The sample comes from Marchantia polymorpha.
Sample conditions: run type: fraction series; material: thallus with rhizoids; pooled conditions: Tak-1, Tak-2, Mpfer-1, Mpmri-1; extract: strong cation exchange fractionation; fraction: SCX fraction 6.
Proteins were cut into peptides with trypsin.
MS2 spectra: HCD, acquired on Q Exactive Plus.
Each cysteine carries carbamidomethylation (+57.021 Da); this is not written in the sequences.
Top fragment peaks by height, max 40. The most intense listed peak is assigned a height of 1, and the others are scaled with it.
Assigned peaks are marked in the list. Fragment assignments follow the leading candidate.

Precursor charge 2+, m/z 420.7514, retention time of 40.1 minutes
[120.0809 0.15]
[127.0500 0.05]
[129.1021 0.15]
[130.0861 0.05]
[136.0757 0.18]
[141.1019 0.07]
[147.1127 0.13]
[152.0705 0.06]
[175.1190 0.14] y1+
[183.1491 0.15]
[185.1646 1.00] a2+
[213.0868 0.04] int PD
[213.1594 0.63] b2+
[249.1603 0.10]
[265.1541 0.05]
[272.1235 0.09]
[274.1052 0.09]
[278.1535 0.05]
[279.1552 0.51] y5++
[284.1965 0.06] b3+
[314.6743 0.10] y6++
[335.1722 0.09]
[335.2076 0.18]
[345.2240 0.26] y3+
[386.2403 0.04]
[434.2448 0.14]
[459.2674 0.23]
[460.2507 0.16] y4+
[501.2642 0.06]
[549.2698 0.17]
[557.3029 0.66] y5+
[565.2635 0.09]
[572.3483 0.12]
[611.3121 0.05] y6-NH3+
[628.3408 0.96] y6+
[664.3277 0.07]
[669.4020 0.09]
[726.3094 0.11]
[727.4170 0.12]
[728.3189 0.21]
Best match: LVAPDVAR (99%)
Modified residues: none; Chemical formula: C37H65N11O11; Explained intensity: 60%; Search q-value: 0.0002; Order not fixed by the main ion series: L1-V2, V6-A7